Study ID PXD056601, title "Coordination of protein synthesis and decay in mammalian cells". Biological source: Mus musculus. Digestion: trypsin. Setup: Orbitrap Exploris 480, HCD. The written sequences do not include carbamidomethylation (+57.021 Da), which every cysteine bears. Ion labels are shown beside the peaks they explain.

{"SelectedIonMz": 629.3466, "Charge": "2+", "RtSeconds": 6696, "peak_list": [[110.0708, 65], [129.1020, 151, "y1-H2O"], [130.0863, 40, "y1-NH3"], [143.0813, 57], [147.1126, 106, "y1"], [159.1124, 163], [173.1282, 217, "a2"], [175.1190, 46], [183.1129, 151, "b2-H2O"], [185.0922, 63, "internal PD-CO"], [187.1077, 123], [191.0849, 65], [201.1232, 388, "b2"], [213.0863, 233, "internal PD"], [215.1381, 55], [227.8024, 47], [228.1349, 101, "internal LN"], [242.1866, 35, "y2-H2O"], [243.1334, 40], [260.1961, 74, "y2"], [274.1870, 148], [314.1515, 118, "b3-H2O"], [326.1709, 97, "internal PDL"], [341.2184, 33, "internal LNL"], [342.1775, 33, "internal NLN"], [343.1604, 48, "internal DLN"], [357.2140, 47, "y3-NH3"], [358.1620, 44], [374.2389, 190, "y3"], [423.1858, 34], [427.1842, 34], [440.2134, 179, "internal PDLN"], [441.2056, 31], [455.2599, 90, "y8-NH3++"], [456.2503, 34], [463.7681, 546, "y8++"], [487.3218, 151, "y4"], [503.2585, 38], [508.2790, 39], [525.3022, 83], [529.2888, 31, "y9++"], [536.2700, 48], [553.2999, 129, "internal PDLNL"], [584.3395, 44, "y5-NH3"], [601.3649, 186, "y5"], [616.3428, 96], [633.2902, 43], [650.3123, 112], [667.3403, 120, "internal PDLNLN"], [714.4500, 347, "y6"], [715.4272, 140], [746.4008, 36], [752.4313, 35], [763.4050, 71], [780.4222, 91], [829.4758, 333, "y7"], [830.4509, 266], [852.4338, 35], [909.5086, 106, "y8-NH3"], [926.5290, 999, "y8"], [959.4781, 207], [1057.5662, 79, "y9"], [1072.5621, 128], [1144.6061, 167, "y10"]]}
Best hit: ISMPDLNLNLK [confident]
Mass error: -1.0 ppm | Bond coverage: 10 of 10 | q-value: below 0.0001 | Protein match: AHNAK nucleoprotein (Ahnak, E9Q616) | Taxon: Mus musculus | Observed mass: 1256.679 Da